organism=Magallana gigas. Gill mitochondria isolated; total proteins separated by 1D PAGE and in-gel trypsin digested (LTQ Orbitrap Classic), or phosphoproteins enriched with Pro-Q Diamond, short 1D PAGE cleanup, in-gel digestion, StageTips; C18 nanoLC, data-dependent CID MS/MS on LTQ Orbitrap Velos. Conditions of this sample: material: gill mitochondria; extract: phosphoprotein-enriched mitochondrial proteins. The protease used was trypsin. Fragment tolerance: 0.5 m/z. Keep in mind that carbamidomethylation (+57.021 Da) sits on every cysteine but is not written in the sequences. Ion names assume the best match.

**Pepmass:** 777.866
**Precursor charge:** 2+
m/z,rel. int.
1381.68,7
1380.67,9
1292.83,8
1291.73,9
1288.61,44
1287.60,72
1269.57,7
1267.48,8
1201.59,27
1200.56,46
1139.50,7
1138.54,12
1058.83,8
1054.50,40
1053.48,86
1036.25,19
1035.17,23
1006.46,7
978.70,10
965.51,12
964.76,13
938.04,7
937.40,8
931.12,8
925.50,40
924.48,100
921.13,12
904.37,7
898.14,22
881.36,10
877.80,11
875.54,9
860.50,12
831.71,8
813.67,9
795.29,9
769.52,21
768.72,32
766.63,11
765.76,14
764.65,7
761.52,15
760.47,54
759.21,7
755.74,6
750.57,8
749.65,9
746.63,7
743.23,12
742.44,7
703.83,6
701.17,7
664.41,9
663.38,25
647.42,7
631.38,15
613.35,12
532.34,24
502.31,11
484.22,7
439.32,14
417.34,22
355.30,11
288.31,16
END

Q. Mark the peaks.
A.
ion	m/z
y2 +IR	288.31
y3 +E	417.34
y4 +D	532.34
y5 +M	663.38
y7 +FN	924.48
y8 +E	1053.48
y9 +F	1200.56
y10 +S	1287.60
y11²⁺ +I	701.17
y12²⁺ +P	749.65
b4	355.30
b5 +F	502.31
b6 +E	631.38
b10	1138.54
b11 +E	1267.48
b12 +I	1380.67
y10-H2O	1269.57
b5-H2O	484.22
b6-H2O	613.35
b7-H2O	760.47
b8-NH3	875.54
b9-NH3	1006.46
parent-H2O²⁺	768.72
y5 M+1	664.41
b7-H2O M+1	761.52
y7 M+1	925.50
y8 M+1	1054.50
b10 M+1	1139.50
y9 M+1	1201.59
y10 M+1	1288.61
b12 M+1	1381.68

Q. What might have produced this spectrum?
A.
- GPISFEFNMDEIR 99%

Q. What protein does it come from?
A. CD109 antigen (CGI_10023706, K1QTV1), residues 715 to 727; number of other genes with the same peptide: 1.

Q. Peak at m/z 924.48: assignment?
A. That's y7 at m/z 924.48, in other words the last 7 residues (FNMDEIR), charge 1+.

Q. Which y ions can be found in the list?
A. y2, y3, y4, y5, y7, y8, y9, y10, y11 and y12.